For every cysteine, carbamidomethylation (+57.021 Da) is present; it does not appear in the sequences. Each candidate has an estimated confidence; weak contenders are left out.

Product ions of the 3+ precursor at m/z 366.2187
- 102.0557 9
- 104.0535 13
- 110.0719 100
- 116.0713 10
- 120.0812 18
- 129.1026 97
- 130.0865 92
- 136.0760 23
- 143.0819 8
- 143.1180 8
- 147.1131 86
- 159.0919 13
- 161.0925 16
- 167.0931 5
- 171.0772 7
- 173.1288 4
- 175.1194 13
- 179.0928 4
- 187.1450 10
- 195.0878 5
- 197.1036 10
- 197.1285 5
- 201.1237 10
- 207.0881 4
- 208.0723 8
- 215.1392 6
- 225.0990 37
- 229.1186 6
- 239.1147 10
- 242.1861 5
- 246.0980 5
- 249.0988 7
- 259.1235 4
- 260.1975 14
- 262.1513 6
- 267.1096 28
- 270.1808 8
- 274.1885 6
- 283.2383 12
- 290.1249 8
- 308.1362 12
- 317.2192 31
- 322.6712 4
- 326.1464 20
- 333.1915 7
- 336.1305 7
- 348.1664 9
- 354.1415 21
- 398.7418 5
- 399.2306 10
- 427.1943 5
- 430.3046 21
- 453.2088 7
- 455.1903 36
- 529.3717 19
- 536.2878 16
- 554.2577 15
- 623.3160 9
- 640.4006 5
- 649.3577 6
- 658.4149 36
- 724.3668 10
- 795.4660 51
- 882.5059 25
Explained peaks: 147.1131 -> y1, 260.1975 -> y2, 317.2192 -> y3, 430.3046 -> y4, 529.3717 -> y5, 658.4149 -> y6, 795.4660 -> y7, 882.5059 -> y8, 215.1392 -> b2, 129.1026 -> y1-H2O, 130.0865 -> y1-NH3, 242.1861 -> y2-H2O, 640.4006 -> y6-H2O, 197.1285 -> b2-H2O, 187.1450 -> a2, 197.1036 -> internal SH-CO, 201.1237 -> internal EV-CO, 207.0881 -> internal SH-H2O, 225.0990 -> internal SH, 229.1186 -> internal EV, 239.1147 -> internal HE-CO, 249.0988 -> internal HE-H2O, 267.1096 -> internal HE, 270.1808 -> internal VLG, 308.1362 -> internal TSH-H2O, 326.1464 -> internal TSH, 336.1305 -> internal SHE-H2O, 354.1415 -> internal SHE, 453.2088 -> internal SHEV, 455.1903 -> internal TSHE, 102.0557 -> immonium E, 110.0719 -> immonium H
Interpretation: ITSHEVLGLK (firm)
PTMs: none
Molecular formula: C49H85N13O15
Calculated mass: 1095.6288 Da

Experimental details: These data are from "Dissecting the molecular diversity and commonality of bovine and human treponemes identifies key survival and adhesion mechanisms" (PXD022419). The sample: material: cell pellet. Protease used: trypsin. Note that the instrument was Q Exactive.